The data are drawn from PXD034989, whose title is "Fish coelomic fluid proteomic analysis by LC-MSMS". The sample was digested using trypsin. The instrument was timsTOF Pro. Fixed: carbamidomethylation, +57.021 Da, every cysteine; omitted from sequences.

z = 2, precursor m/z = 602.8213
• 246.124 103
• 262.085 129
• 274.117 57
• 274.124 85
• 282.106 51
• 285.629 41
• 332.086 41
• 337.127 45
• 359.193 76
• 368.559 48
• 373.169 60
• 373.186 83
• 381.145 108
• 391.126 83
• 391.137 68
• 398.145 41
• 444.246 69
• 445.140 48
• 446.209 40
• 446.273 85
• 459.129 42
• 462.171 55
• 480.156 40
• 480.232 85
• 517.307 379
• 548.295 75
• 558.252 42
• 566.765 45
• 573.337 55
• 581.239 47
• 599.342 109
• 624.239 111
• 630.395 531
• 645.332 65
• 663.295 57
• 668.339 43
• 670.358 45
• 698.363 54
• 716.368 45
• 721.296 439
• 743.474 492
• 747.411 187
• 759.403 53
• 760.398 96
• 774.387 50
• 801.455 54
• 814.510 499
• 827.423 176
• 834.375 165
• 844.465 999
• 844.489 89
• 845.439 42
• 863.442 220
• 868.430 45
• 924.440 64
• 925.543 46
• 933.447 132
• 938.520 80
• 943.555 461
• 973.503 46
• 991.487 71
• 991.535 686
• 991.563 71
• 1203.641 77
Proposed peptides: {"NM[Oxidation]EAILATVAR": 0.99}
Modified residues: oxidation on M2 | Monoisotopic mass: 1203.6282 Da | Precursor mass error: -0.1 ppm | Share of listed intensity explained: 32% | Backbone bonds with an ion: 6 of 10
Marked peaks: 262.085 is b(2); 391.126 is b(3); 445.140 is b(4)-NH3; 446.273 is y(4); 517.307 is y(5); 630.395 is y(6); 743.474 is y(7); 814.510 is y(8); 925.543 is y(9)-H2O; 943.555 is y(9)